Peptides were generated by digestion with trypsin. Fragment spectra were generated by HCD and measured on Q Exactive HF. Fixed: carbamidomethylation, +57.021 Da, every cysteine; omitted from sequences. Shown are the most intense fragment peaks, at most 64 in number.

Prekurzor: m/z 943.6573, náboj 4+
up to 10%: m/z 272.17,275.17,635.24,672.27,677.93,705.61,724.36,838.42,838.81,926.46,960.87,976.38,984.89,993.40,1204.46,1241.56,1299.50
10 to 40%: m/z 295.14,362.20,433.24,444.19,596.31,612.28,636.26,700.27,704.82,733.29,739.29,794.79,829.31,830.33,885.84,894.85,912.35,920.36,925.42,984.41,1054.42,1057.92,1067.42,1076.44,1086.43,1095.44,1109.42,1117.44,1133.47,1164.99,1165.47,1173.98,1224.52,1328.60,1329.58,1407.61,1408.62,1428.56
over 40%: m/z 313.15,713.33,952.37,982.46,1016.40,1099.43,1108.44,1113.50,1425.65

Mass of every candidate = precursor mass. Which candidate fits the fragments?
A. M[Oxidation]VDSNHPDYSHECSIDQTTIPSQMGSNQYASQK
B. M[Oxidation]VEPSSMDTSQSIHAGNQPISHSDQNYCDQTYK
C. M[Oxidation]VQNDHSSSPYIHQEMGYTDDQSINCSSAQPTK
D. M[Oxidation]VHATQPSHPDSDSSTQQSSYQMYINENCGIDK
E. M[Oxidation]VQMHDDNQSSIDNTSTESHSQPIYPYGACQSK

Choose A, M[Oxidation]VDSNHPDYSHECSIDQTTIPSQMGSNQYASQK. The matched b and y ions number 25 for A, 1 for B, 1 for C, 1 for D and 3 for E.

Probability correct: 0.99
Explained peaks:
275.17  y2
362.20  y3
433.24  y4
596.31  y5
724.36  y6
838.42  y7
925.42  y8
982.46  y9
1113.50  y10
1241.56  y11
1328.60  y12
1425.65  y13
713.33  y13^2+
700.27  b6
912.35  b8
1299.50  b11
1428.56  b12
794.79  b13^2+
894.85  b15^2+
952.37  b16^2+
635.24  b16^3+
1016.40  b17^2+
677.93  b17^3+
1117.44  b19^2+
1173.98  b20^2+
1224.52  y11-NH3
612.28  y11-H2O^2+
1407.61  y13-H2O
1408.62  y13-NH3
704.82  y13-NH3^2+
829.31  b14-H2O^2+
885.84  b15-H2O^2+
1057.92  b18-H2O^2+
1108.44  b19-H2O^2+
1164.99  b20-H2O^2+
1165.47  b20-NH3^2+
672.27  a6
295.14  internal PSQ-H2O
313.15  internal PSQ
444.19  internal PSQM